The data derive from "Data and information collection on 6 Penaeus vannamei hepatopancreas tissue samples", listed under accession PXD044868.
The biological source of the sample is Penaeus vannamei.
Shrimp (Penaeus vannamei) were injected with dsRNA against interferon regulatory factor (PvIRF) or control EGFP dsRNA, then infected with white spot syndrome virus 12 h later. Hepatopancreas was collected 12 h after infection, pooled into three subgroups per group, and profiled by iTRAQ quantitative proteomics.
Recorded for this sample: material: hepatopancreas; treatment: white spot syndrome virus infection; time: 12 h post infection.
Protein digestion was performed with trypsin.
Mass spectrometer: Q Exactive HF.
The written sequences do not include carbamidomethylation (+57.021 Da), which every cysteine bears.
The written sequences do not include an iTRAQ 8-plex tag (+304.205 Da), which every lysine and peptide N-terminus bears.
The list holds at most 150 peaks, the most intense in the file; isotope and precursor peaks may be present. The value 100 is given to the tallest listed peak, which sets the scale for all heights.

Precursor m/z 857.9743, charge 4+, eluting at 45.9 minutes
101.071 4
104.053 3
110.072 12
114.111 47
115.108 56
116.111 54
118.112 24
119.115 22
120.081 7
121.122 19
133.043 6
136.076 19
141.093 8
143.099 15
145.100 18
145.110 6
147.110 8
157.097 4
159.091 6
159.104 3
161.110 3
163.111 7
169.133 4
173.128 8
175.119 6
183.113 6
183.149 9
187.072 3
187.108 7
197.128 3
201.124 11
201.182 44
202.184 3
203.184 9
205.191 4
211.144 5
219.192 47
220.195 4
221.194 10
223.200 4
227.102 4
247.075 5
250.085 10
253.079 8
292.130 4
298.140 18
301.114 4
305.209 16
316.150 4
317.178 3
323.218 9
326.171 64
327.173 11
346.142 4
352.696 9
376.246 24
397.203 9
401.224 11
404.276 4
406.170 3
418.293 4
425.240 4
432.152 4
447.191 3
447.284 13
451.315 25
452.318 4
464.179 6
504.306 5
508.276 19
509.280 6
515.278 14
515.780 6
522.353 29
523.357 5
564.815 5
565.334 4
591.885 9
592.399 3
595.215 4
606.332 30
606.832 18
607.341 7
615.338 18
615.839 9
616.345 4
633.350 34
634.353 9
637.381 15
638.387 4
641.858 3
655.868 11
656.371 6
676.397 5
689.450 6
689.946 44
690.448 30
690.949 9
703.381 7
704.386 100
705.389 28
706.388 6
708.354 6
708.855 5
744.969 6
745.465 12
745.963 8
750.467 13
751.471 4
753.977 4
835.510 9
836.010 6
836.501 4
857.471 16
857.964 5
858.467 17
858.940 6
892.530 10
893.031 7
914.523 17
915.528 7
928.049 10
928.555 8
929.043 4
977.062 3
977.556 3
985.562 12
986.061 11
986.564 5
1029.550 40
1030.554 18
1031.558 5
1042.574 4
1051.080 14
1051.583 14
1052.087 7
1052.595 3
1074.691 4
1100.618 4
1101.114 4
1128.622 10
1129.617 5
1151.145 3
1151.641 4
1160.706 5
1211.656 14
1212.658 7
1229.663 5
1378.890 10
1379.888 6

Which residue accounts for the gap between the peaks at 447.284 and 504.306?
The difference is 57.022, which corresponds to glycine (G), residue mass 57.021.

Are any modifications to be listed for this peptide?
No, nothing to report.

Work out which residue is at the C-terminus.
K, lysine.

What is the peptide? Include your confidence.
AAGEAPLDVTVMDANYQPVKLDAK [99%]

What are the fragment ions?
101.071 immonium Q | 104.053 immonium M | 114.111 reporter ion | 115.108 reporter ion | 116.111 reporter ion | 118.112 reporter ion | 119.115 reporter ion | 121.122 reporter ion | 136.076 immonium Y | 169.133 int. PV-28 | 173.128 int. VT-28 | 183.113 int. VT-18 | 183.149 int. PL-28 | 187.072 int. GE | 197.128 int. PV | 201.124 int. VT | 211.144 int. PL | 247.075 int. MD | 292.130 int. YQ | 298.140 int. EAP | 301.114 int. DAN | 316.150 int. DVT | 326.171 int. PLD | 327.173 int. PLD 13C | 346.142 int. VMD | 376.246 b1 | 406.170 int. NYQ | 425.240 int. PLDV | 432.152 int. MDAN | 447.191 int. TVMD | 447.284 b2 | 451.315 y1 | 452.318 y1 13C | 464.179 int. DANY | 504.306 b3 | 522.353 y2 | 523.357 y2 13C | 591.885 y5^2+ | 615.338 b4-18 | 616.345 b4-18 13C | 633.350 b4 | 634.353 b4 13C | 637.381 y3 | 638.387 y3 13C | 689.946 y7^2+ | 690.448 y7^2+ 13C | 690.949 y7^2+ 13C2 | 704.386 b5 | 705.389 b5 13C | 706.388 b5 13C2 | 744.969 y8-18^2+ | 745.465 y8-17^2+ | 745.963 y8-17^2+ 13C | 750.467 y4 | 751.471 y4 13C | 753.977 y8^2+ | 835.510 y9^2+ | 836.010 y9^2+ 13C | 892.530 y10^2+ | 893.031 y10^2+ 13C | 914.523 b7 | 915.528 b7 13C | 928.049 y11^2+ | 928.555 y11^2+ 13C | 977.062 y12-17^2+ | 977.556 y12-17^2+ 13C | 985.562 y12^2+ | 986.061 y12^2+ 13C | 986.564 y12^2+ 13C2 | 1029.550 b8 | 1030.554 b8 13C | 1031.558 b8 13C2 | 1042.574 y13-17^2+ | 1051.080 y13^2+ | 1051.583 y13^2+ 13C | 1052.087 y13^2+ 13C2 | 1052.595 y13^2+ 13C3 | 1100.618 y14^2+ | 1101.114 y14^2+ 13C | 1128.622 b9 | 1129.617 b9 13C | 1151.145 y15^2+ | 1151.641 y15^2+ 13C | 1211.656 b10-18 | 1212.658 b10-18 13C | 1229.663 b10 | 1378.890 y7 | 1379.888 y7 13C

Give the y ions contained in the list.
y1, y2, y3, y4, y5, y7, y8, y9, y10, y11, y12, y13, y14 and y15.

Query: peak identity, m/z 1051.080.
m/z 1051.080 is assigned as y13^2+, that is, the last 13 residues (MDANYQPVKLDAK), charge 2+.

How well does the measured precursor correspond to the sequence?
Error in ppm: -3.2 (calculated m/z 857.9770).

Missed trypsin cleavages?
Missed cleavage count: 1; located after K20.